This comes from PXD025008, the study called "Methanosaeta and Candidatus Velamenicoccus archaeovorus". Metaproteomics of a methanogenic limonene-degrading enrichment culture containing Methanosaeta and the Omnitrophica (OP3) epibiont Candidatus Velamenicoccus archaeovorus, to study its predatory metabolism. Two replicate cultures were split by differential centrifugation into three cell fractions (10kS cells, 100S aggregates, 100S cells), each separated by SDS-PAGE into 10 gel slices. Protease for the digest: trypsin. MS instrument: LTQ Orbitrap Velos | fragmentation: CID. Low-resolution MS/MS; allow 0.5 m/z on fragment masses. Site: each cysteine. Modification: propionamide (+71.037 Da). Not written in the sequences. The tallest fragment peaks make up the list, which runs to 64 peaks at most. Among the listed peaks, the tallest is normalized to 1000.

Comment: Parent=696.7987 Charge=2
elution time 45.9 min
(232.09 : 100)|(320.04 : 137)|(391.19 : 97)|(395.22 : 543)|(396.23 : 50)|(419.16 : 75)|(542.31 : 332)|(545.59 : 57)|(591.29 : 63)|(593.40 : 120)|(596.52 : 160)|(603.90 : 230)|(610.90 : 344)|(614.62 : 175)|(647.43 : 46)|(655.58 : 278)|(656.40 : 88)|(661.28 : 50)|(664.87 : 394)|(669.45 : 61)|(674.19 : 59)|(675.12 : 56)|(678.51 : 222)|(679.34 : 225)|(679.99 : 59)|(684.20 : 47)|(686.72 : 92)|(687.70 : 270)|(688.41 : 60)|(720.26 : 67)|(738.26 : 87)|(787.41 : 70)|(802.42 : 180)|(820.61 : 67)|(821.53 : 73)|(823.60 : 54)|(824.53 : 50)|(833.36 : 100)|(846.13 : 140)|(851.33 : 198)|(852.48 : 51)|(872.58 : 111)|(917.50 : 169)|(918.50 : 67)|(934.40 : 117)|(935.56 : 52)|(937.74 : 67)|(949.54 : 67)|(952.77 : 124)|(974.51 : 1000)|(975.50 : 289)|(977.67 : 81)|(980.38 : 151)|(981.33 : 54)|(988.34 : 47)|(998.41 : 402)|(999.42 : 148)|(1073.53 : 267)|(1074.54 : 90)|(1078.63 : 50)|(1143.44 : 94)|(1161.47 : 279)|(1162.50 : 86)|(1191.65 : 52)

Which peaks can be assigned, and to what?
232.09 [y2+]; 395.22 [y3+]; 542.31 [y4+]; 802.42 [y6+]; 917.50 [y7+]; 974.51 [y8+]; 1073.53 [y9+]; 610.90 [y10++]; 320.04 [b3+]; 419.16 [b4+]; 591.29 [b6+]; 738.26 [b7+]; 851.33 [b8+]; 998.41 [b9+]; 1161.47 [b10+]; 720.26 [b7-H2O+]; 833.36 [b8-H2O+]; 980.38 [b9-H2O+]; 1143.44 [b10-H2O+]; 391.19 [a4+]; 687.70 [prec-H2O++]; 396.23 [y3+ M+1]; 852.48 [b8+ M+1]; 918.50 [y7+ M+1]; 975.50 [y8+ M+1]; 981.33 [b9-H2O+ M+1]; 999.42 [b9+ M+1]; 1074.54 [y9+ M+1]; 1162.50 [b10+ M+1]

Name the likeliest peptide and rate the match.
GDM(+15.99)VGDM(+15.99)LFYGR (confident)

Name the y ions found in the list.
y2, y3, y4, y6, y7, y8, y9 and y10.

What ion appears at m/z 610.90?
m/z 610.90: y10++, the last 10 residues (MVGDMLFYGR), charge 2+.

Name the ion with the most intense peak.
The peak at m/z 974.51 belongs to y8+, i.e. the last 8 residues (GDMLFYGR), charge 1+.